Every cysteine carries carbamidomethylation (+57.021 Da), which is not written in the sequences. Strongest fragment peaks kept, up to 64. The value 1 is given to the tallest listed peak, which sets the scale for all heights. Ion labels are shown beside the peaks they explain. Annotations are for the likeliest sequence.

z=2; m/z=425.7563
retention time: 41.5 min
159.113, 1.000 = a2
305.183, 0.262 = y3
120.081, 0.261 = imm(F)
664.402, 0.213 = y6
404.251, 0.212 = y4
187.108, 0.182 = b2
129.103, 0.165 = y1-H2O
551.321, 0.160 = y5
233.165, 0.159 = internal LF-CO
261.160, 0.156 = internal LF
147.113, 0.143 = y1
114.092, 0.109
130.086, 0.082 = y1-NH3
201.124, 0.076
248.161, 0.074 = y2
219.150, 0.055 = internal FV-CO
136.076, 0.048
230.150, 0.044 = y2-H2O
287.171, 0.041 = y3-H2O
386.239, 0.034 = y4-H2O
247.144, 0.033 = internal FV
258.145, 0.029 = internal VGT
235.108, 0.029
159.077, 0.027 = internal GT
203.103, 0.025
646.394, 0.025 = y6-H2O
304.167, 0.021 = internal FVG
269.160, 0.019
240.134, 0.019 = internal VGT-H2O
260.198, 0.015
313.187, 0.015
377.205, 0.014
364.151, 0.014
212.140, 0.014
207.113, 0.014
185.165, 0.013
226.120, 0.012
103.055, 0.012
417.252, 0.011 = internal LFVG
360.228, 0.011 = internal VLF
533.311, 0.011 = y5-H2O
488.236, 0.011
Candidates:
* SVLFVGTK | high, 99%
Modified residues: none
Formula: C40H67N9O11
Explained intensity: 89%
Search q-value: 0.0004
Measured neutral mass: 849.498 Da
Order not fixed by the main ion series: S1-V2

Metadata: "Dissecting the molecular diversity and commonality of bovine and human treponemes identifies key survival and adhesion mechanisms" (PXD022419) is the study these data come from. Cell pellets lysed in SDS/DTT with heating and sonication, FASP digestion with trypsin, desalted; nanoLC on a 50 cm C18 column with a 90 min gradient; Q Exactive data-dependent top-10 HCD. Proteins were subjected to digestion with trypsin. Measurements were performed with Q Exactive as the instrument.